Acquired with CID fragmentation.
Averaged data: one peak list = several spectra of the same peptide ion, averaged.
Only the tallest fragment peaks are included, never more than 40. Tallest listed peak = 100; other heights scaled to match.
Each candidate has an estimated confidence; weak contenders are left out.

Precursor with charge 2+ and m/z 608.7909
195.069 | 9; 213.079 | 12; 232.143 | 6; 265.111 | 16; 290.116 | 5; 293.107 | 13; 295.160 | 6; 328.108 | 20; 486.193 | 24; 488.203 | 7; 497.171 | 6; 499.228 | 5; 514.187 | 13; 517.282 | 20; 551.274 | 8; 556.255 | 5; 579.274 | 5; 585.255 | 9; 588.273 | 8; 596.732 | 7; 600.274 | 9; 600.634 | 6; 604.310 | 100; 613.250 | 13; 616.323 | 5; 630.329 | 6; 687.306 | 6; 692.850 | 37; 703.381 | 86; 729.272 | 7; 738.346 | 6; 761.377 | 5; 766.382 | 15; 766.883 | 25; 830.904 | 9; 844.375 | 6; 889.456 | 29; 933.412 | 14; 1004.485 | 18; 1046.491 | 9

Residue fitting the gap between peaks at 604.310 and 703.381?
The spacing comes out at 99.071. That corresponds to valine (V), residue mass 99.068.

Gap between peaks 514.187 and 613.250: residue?
Measured gap 99.063 versus residue mass 99.068: a match to valine (V).

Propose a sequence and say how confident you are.
DPDWVSWVGR [confident, 99%]

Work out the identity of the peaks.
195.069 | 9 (b2-H2O); 213.079 | 12 (b2); 232.143 | 6 (y2); 265.111 | 16 (?); 290.116 | 5 (?); 293.107 | 13 (?); 295.160 | 6 (?); 328.108 | 20 (b3); 486.193 | 24 (a4); 488.203 | 7 (int. DWVS); 497.171 | 6 (?); 499.228 | 5 (?); 514.187 | 13 (b4); 517.282 | 20 (y4); 551.274 | 8 (y9^2); 556.255 | 5 (?); 579.274 | 5 (?); 585.255 | 9 (a5); 588.273 | 8 (?); 596.732 | 7 (?); 600.274 | 9 (precursor-NH3^2); 600.634 | 6 (?); 604.310 | 100 (y5); 613.250 | 13 (b5); 616.323 | 5 (?); 630.329 | 6 (?); 687.306 | 6 (?); 692.850 | 37 (?); 703.381 | 86 (y6); 729.272 | 7 (?); 738.346 | 6 (?); 761.377 | 5 (?); 766.382 | 15 (?); 766.883 | 25 (?); 830.904 | 9 (?); 844.375 | 6 (?); 889.456 | 29 (y7); 933.412 | 14 (?); 1004.485 | 18 (y8); 1046.491 | 9 (?)

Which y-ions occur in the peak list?
y2, y4, y5, y6, y7, y8 and y9.

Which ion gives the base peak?
For m/z 604.310, the assignment is y5: the last 5 residues (SWVGR), charge 1+.